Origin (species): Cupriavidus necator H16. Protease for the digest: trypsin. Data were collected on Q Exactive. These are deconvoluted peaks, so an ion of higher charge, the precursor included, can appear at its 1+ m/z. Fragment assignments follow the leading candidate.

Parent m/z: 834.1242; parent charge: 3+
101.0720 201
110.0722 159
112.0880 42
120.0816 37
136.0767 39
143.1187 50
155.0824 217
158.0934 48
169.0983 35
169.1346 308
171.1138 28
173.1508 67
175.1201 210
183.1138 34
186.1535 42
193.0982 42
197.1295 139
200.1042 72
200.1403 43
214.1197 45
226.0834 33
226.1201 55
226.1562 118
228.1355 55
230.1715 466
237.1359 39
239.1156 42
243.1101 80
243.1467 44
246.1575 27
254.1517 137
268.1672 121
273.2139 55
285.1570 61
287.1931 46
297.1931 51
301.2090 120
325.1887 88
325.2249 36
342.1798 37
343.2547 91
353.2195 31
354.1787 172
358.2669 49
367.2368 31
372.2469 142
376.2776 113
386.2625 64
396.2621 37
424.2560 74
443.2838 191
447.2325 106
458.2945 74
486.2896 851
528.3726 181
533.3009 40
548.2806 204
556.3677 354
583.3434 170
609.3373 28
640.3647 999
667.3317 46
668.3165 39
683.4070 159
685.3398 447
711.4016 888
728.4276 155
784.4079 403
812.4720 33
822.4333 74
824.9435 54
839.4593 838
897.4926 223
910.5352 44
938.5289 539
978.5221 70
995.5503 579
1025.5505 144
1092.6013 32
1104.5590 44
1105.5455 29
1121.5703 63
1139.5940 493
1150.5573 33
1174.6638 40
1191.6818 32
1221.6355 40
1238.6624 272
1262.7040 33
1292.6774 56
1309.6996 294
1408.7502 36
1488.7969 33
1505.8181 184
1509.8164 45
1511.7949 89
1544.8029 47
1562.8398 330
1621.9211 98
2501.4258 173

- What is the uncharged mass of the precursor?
  2499.351 Da, from (m/z − 1.00728) × 3.

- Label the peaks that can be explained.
  640.3647  b5
711.4016  b6
486.2896  b3
839.4593  b7
995.5503  b9
938.5289  b8
1139.5940  y10
230.1715  cleaved tag
685.3398  y6
784.4079  y7
1562.8398  y15
169.1346  int(PV-CO)
1309.6996  y12
1238.6624  y11
897.4926  y8
155.0824  int(PG)
175.1201  y1
548.2806  y5
101.0720  imm(Q)
1505.8181  y14
354.1787  int(PGAQ)
583.3434  b4
683.4070  a6
110.0722  imm(H)
1025.5505  y9
372.2469  b2
197.1295  int(PV)
254.1517  int(VGP)
268.1672  int(PVA)
301.2090  b1
447.2325  y4
325.1887  int(GPVA)
243.1101  int(NQ)
822.4333  b7-NH3
458.2945  a3
200.1042  int(AQ)
978.5221  b9-NH3
285.1570  int(QVG)
1292.6774  y12-NH3
226.1201  int(PGA)
228.1355  int(QV)
273.2139  a1
143.1187  int(VA-CO)
158.0934  y1-NH3
667.3317  y6-H2O
214.1197  int(VN)
910.5352  a8
200.1403  int(QV-CO)
239.1156  int(HT)
112.0880  imm(R-NH3)
1221.6355  y11-NH3
237.1359  int(VH)
668.3165  y6-NH3
342.1798  int(VNQ)
1488.7969  y14-NH3
1262.7040  b12
1191.6818  b11
1092.6013  b10
353.2195  int(VGPV)
367.2368  int(PVAV)
609.3373  int(PVAVNQ)
171.1138  int(VA)
246.1575  y2

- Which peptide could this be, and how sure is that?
  [+229.1629]-AANPGAQVGPVAVNQIVHTSNAR, very high, 99%

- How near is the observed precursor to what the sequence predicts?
  Using the theoretical m/z of 834.1242, one obtains an error of -0.1 ppm.

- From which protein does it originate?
  Nitronate monooxygenase (nppD, Q0KEX7), residues 71 to 93.

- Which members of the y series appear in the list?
  y1, y2, y4, y5, y6, y7, y8, y9, y10, y11, y12, y14 and y15.